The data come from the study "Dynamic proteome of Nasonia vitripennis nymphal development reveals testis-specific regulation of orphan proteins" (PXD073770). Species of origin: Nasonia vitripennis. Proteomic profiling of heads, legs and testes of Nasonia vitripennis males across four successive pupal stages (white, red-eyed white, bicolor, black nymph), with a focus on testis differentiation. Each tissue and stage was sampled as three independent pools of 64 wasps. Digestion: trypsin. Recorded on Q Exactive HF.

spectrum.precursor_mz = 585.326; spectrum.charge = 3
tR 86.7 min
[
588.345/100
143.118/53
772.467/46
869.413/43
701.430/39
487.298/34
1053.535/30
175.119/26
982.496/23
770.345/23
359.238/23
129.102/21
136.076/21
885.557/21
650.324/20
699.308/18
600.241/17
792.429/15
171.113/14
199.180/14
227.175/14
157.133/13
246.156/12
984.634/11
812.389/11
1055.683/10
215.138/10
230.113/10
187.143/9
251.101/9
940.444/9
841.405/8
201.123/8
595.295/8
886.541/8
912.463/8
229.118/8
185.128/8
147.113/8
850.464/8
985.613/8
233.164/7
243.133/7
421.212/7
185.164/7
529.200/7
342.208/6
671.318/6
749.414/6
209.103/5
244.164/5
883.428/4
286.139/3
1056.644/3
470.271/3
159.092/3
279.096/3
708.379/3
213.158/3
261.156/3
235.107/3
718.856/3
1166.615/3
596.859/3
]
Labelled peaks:
175.119  y_1 +R
246.156  y_2 +A
359.238  y_3 +L
487.298  y_4 +Q
588.345  y_5 +T
701.430  y_6 +I
772.467  y_7 +A
885.557  y_8 +I
596.859  y_11++ +HAV
792.429  y_14++ +DFE
171.113  b_2 +GL
286.139  b_3 +D
699.308  b_6 +FEH
770.345  b_7 +A
869.413  b_8 +V
982.496  b_9 +I
1053.535  b_10 +A
1166.615  b_11 +I
470.271  y_4-NH3
143.118  a_2
671.318  a_6
157.133  internal IA-CO
185.128  internal IA
185.164  internal VI-CO
187.143  internal IT-CO
201.123  internal LD-CO
209.103  internal HA
213.158  internal VI
215.138  internal IT
229.118  internal LD
230.113  internal TQ
529.200  internal DFEH
Match: GLDFEHAVIAITQLAR, almost certain
Formula: C79H128N22O23
Monoisotopic mass: 1752.9523 Da
Share of listed intensity explained: 69%
Bonds covered: 13 of 15
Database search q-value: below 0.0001
Protein match: CHK kinase-like domain-containing protein (A0A7M7Q6H6)
Position in protein: 169-184
Taxon: Nasonia vitripennis
Measured neutral mass: 1752.956 Da
Residues the ladder does not order: G1-L2, F4-E5